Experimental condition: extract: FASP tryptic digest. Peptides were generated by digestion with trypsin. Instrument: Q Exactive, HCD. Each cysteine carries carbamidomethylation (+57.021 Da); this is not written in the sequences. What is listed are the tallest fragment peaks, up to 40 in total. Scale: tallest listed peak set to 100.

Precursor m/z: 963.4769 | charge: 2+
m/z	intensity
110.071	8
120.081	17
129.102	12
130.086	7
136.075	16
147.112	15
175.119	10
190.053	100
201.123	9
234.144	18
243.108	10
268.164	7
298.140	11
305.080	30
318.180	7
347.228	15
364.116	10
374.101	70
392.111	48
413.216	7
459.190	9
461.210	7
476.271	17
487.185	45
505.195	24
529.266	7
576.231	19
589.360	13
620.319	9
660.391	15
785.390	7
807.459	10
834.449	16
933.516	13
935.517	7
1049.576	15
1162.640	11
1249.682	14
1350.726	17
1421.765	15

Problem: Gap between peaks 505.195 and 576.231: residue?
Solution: That is a gap of 71.036, so it matches alanine (A) (residue mass 71.037).

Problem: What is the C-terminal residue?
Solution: The residue is lysine (K).

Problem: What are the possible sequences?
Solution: {"[Acetyl]-M[Oxidation]DSLATSINQFALELSK": "99%"}

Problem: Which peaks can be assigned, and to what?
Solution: 190.053 -> b1 | 374.101 -> b3-H2O | 392.111 -> b3 | 487.185 -> b4-H2O | 305.080 -> b2 | 505.195 -> b4 | 576.231 -> b5 | 234.144 -> y2 | 120.081 -> imm(F) | 1350.726 -> y12 | 476.271 -> y4 | 660.391 -> y6 | 147.112 -> y1 | 347.228 -> y3 | 1421.765 -> y13 | 1249.682 -> y11 | 589.360 -> y5 | 129.102 -> y1-H2O | 1162.640 -> y10 | 807.459 -> y7 | 364.116 -> a3 | 243.108 -> int NQ | 201.123 -> int SL | 935.517 -> y8 | 130.086 -> y1-NH3 | 461.210 -> int NQFA

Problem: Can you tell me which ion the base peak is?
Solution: m/z 190.053, ion b1, the first residue (M), charge 1+.

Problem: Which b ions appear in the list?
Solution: b1, b2, b3, b4 and b5.

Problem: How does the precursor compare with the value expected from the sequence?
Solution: The m/z calculates to 963.4799, so the error is -3.1 ppm.

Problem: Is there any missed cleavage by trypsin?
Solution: Missed sites: 0.